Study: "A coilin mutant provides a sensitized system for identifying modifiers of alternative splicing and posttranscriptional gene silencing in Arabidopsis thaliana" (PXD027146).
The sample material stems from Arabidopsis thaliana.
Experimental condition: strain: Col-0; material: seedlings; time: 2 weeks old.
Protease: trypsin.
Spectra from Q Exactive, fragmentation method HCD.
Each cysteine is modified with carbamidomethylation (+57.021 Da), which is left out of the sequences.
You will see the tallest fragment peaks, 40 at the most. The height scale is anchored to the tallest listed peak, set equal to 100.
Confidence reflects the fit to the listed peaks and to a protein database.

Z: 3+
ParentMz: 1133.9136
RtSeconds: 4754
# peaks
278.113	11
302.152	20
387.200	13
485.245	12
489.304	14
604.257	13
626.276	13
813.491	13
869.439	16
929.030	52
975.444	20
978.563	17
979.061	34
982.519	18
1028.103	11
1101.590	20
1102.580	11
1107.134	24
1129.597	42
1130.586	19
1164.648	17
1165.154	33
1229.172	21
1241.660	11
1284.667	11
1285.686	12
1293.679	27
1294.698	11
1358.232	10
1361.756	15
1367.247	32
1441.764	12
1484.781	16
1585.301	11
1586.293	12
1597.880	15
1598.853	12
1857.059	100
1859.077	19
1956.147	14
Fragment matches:
489.304 y4
1361.756 y12
1857.059 y17
929.030 y17^2
1956.147 y18
978.563 y18^2
1028.103 y19^2
1107.134 y21^2
1164.648 y22^2
1229.172 y23^2
1293.679 y24^2
302.152 b3
1358.232 y25-18^2
979.061 y18^2+i
1165.154 y22^2+i
Candidates, best first:
1. LGMMSFFEEDGTVVPVTVVGFREGNIVTQIK (90%)
Mass error: -1.9 ppm
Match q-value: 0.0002
Observed mass: 3398.719 Da